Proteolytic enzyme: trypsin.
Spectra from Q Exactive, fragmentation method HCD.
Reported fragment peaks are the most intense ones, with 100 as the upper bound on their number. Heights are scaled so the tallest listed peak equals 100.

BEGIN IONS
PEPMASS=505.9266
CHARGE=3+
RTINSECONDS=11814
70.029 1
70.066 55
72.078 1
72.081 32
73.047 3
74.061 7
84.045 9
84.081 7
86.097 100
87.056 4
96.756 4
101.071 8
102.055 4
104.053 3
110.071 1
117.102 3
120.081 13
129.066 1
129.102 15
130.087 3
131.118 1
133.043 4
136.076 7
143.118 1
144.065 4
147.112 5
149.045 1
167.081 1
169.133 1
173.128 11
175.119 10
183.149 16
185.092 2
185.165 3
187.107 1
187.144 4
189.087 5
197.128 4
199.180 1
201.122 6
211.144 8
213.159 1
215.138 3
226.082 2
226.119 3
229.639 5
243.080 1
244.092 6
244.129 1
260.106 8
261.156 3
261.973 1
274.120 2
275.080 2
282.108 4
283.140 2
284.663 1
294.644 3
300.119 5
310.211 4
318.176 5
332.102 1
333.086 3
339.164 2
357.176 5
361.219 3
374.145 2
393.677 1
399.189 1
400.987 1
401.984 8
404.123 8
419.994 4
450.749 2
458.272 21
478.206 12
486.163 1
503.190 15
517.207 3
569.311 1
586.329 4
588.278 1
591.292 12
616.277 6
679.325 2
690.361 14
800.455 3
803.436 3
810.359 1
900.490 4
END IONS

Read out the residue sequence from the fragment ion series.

Taking the precursor at m/z 505.9266 with its charge of 3+, we get a neutral mass of 1514.758 Da.

With water plus a proton (19.018) as the starting point, the y ladder from the C-terminus reads:
y1 147.112: +128.094 = K
y2 261.156: +114.044 = N
y3 318.176: +57.020 = G
y4 478.206: +160.030 = C(+57.02)
y5 591.292: +113.086 = L/I
y6 690.361: +99.069 = V
y7 803.436: +113.075 = L/I
y8 900.490: +97.054 = P
Difference between MH+ and the last y ion: 615.28 = an open gap

b series, read from the N-terminus, beginning at a proton (1.007):
b2 260.106: +259.099 = possibly C(+57.02) + V, or M + Q (order not shown)
b3 374.145: +114.039 = N
b4 503.190: +129.045 = E
b5 616.277: +113.087 = L/I

That gives (259.099 Da)NELPLVLC[Carbamidomethyl]GNK; these steps do not settle the rest. Each L may be isoleucine.

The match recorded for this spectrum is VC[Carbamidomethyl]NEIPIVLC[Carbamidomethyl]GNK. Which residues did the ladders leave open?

259.099 = VC[Carbamidomethyl] (calculated 259.099)
Peptide mass: 1514.759 Da (calculated).

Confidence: secure
Identified fragments:
  70.066 immonium P
  72.081 immonium V
  74.061 y1++
  84.045 immonium E-H2O
  84.081 immonium K-NH3
  86.097 immonium L/I
  87.056 immonium N
  102.055 immonium E
  129.102 y1-H2O
  130.087 y1-NH3
  133.043 immonium C(cam)
  147.112 y1
  183.149 internal-IP-CO
  185.165 internal-IV-CO
  211.144 internal-IP
  213.159 internal-IV
  226.082 internal-NE-H2O
  244.092 internal-NE
  244.129 y2-NH3
  260.106 b2
  261.156 y2
  274.120 internal-LC[Carbamidomethyl]
  275.080 internal-C[Carbamidomethyl]N
  310.211 internal-PIV
  318.176 y3
  332.102 internal-C[Carbamidomethyl]GN
  339.164 internal-NEI-H2O
  357.176 internal-NEI
  374.145 b3
  404.123 internal-C[Carbamidomethyl]NE
  450.749 y8++
  478.206 y4
  486.163 b4-NH3
  503.190 b4
  517.207 internal-C[Carbamidomethyl]NEI
  588.278 a5
  591.292 y5
  616.277 b5
  690.361 y6
  803.436 y7
  900.490 y8
Probable second peptide in the scan: DTTVQGLTLQPSVR [z=3] - y1 175.119, y3 361.219, y4 458.272, y5 586.329, y7 800.455